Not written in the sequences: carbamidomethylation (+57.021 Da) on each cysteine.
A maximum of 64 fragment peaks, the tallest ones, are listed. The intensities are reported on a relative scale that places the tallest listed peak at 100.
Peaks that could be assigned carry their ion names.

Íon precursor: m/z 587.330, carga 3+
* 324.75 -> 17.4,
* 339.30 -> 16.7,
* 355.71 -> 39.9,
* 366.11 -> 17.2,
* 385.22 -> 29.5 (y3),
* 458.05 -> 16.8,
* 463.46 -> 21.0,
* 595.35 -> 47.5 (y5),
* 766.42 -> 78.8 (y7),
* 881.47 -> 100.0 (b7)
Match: KLEYVTFIGNPITHK
Posterior probability: 90%
Modified residues: none
Formula: C83H130N20O22
Calculated mass: 1758.9669 Da
Share of listed intensity explained: 66%
Bonds covered: 4 of 14
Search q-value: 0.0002
Organism: Caenorhabditis elegans
Stretches of unproven order: K1-F7, G9-N10, P11-I12, T13-K15

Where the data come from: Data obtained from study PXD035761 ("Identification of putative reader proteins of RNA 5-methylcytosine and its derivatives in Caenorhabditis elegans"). The specimen is from Caenorhabditis elegans. Conditions of this sample: material: whole worm lysate, RNA bait pulldown; time: gravid adult; medium: NGM plates with E. coli HB101. Proteolysis was carried out with trypsin. Acquisition was done on Q Exactive. Peaks come from MaxQuant's processed lists, in which most multiply charged fragments are given as 1+.